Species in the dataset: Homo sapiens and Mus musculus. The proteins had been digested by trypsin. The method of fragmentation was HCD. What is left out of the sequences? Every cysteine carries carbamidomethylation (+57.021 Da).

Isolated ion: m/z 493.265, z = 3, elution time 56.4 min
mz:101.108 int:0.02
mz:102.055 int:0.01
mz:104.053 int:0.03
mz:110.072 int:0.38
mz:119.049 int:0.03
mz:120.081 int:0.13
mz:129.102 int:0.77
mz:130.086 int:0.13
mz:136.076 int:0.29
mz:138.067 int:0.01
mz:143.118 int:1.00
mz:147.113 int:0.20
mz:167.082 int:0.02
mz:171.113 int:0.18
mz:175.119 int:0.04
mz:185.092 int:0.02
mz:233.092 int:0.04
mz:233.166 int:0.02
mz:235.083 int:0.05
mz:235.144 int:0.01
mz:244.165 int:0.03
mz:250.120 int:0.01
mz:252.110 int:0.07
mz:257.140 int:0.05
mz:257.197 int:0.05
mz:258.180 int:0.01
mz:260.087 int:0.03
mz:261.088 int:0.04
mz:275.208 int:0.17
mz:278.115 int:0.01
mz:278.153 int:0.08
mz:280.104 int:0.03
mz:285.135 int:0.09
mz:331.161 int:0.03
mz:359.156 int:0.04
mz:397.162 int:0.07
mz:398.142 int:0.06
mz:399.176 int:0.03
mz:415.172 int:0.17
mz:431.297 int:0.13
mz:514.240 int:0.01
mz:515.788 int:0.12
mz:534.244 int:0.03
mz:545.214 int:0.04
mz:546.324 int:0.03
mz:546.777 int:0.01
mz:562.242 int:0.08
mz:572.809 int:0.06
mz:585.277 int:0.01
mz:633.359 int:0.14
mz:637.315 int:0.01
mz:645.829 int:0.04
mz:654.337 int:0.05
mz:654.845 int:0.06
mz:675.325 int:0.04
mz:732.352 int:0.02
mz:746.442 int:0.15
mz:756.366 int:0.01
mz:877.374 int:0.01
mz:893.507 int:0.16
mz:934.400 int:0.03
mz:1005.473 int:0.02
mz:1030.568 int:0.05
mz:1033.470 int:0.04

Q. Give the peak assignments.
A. {"y1": 147.113, "y2": 275.208, "y4": 431.297, "y5": 546.324, "y6": 633.359, "y7": 746.442, "y8": 893.507, "y9": 1030.568, "y9++": 515.788, "y10++": 572.809, "y11++": 654.337, "b2": 171.113, "b5": 585.277, "b6": 732.352, "y1-H2O": 129.102, "y1-NH3": 130.086, "y2-H2O": 257.197, "y2-NH3": 258.180, "y11-NH3++": 645.829, "a2": 143.118, "int YN-CO": 250.120, "int NH": 252.110, "int HF-CO": 257.140, "int SDG": 260.087, "int YN": 278.115, "int HF": 285.135, "int SDGV": 359.156, "int NHF": 399.176, "int YNH": 415.172, "int VYNH": 514.240, "int YNHF": 562.242, "immonium K": 101.108, "immonium H": 110.072, "immonium F": 120.081, "immonium Y": 136.076}

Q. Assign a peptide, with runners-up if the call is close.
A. AVYNHFISDGVKK - very strong, 99%

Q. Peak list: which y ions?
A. y1, y2, y4, y5, y6, y7, y8, y9, y10 and y11.

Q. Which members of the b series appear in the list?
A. b2, b5 and b6.

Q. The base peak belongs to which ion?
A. m/z 143.118 = a2; the first 2 residues (AV), charge 1+, minus CO.

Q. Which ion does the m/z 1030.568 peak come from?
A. At m/z 1030.568 the ion is y9, which denotes the last 9 residues (HFISDGVKK), charge 1+.